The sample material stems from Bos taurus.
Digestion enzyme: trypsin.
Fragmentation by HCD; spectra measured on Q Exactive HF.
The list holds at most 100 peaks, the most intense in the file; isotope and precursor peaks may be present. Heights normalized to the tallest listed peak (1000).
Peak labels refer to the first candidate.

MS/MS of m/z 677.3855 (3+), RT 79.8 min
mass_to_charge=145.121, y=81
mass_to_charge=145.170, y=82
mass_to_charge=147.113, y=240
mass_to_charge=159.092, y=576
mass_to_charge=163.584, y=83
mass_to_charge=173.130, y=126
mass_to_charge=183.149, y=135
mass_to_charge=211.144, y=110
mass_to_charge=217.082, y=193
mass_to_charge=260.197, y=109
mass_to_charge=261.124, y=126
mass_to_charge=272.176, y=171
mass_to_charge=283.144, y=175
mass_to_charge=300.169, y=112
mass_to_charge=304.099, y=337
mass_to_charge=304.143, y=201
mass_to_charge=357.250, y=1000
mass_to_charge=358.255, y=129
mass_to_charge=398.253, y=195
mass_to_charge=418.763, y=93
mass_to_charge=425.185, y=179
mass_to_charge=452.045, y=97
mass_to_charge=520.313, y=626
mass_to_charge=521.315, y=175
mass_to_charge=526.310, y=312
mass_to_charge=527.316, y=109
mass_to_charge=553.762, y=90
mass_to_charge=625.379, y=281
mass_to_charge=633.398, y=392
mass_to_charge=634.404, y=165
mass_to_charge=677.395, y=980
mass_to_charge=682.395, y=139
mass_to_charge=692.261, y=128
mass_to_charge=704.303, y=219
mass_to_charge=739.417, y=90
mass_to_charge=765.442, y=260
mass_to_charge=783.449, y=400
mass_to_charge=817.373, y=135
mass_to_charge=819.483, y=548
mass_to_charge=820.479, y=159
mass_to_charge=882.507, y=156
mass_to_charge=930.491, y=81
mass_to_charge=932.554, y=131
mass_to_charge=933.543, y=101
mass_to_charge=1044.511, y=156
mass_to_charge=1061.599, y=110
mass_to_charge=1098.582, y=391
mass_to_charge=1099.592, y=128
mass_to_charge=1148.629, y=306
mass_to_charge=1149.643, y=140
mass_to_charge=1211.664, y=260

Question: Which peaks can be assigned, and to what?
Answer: 147.113 = y1, 260.197 = y2, 357.250 = y3, 520.313 = y4, 633.398 = y5, 819.483 = y6, 932.554 = y7, 1061.599 = y8, 1148.629 = y9, 398.253 = b3, 526.310 = b4, 625.379 = b5, 682.395 = b6, 783.449 = b7, 882.507 = b8, 1098.582 = b10, 1211.664 = b11, 765.442 = b7-H2O, 183.149 = internal PI-CO, 211.144 = internal PI, 217.082 = internal SE, 261.124 = internal YP, 272.176 = internal LW-CO, 300.169 = internal LW, 159.092 = Imm-W, 358.255 = y3 isotope, 521.315 = y4 isotope, 527.316 = b4 isotope, 634.404 = y5 isotope, 1099.592 = b10 isotope

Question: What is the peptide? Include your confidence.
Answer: RLQQVGTVSELWIYPIK [confident]

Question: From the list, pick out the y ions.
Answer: y1, y2, y3, y4, y5, y6, y7, y8 and y9.

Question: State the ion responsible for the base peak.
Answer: The ion y3 gives the peak at m/z 357.250; it corresponds to the last 3 residues (PIK), charge 1+.

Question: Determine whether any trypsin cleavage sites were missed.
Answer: n = 1; after R1.

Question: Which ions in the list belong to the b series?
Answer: b3, b4, b5, b6, b7, b8, b10 and b11.